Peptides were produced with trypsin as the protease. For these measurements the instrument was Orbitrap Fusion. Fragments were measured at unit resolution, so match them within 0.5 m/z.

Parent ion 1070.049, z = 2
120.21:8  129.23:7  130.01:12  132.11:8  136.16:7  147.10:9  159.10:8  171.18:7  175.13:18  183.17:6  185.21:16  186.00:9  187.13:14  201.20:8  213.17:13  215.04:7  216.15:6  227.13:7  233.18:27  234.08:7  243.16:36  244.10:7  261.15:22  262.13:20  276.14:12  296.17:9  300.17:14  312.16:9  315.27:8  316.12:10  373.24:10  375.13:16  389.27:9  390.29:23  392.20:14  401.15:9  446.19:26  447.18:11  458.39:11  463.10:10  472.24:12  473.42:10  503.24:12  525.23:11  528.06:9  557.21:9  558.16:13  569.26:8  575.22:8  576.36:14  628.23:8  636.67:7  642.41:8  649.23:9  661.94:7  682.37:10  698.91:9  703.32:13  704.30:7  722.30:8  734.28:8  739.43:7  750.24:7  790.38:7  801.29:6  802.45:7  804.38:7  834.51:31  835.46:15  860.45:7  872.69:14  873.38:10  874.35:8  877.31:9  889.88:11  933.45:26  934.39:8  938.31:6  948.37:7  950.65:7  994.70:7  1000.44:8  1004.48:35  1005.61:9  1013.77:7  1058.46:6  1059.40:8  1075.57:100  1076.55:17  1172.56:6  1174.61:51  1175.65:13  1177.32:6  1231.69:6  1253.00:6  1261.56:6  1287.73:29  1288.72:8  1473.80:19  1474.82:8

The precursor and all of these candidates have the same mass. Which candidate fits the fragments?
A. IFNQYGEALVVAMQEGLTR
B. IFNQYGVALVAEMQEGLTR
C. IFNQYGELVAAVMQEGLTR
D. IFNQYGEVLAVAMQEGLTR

Pick C, IFNQYGELVAAVMQEGLTR.

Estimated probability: 0.99
Fragment matches: 1075.57 y_10; 1174.61 y_11; 243.16 b_2-H2O; 1004.48 y_9; 834.51 y_7; 1287.73 y_12; 233.18 a_2; 446.19 y_4; 933.45 y_8; 261.15 b_2; 1473.80 y_14; 175.13 y_1; 1076.55 y_10 isotope; 375.13 b_3; 835.46 y_7 isotope; 1175.65 y_11 isotope; 703.32 y_6; 503.24 b_4; 276.14 y_2; 447.18 y_4 isotope; 389.27 y_3; 1005.61 y_9 isotope; 649.23 b_5-NH3; 575.22 y_5; 1474.82 y_14 isotope; 120.21 immonium F; 1288.72 y_12 isotope; 934.39 y_8 isotope; 704.30 y_6 isotope; 948.37 b_8-NH3; 136.16 immonium Y; 1058.46 y_10-NH3